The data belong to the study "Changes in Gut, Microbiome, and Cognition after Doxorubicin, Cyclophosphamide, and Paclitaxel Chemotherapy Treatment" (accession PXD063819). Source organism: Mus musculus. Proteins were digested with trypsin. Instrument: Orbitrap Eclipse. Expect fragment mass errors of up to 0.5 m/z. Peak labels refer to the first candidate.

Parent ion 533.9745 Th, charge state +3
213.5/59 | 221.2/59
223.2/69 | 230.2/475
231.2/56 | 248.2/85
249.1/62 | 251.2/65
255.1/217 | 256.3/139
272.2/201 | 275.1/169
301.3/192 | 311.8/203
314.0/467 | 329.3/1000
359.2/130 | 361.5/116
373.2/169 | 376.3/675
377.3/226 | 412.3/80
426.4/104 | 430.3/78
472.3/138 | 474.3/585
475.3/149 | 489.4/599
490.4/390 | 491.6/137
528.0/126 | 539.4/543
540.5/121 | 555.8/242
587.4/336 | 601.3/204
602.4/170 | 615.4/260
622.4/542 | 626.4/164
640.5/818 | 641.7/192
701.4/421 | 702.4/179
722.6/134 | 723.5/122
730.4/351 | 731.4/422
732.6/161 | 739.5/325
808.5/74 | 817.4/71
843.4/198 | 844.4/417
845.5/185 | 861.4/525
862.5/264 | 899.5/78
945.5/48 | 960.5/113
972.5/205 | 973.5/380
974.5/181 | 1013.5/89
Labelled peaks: 272.2: y2 +PR, 373.2: y3 +T, 474.3: y4 +T, 587.4: y5 +L, 701.4: y6 +N, 861.4: y7 +C(cam), 960.5: y8 +V, 329.3: b1 +(tmt)-V, 426.4: b2 +P, 539.4: b3 +I, 640.5: b4 +T, 739.5: b5 +V, 899.5: b6 +C(cam), 1013.5: b7 +N, 255.1: y2-NH3, 843.4: y7-H2O, 622.4: b4-H2O, 301.3: a1, 528.0: precursor-H2O 3+, 475.3: y4 isotope, 540.5: b3 isotope, 702.4: y6 isotope, 862.5: y7 isotope
Top candidate: (tmt)-VPITVC(cam)NLTTPR
Confidence: confident, 99%
Not ruled out: none
Formula: C67[13C]4H123N18[15N]O20S
Theoretical neutral mass: 1598.9017 Da
Error: -0.0 ppm
Share of listed intensity explained: 46%
Source protein: Ear6 protein (Ear6, Q923L7)
Protein's organism: Mus musculus
Observed mass: 1598.902 Da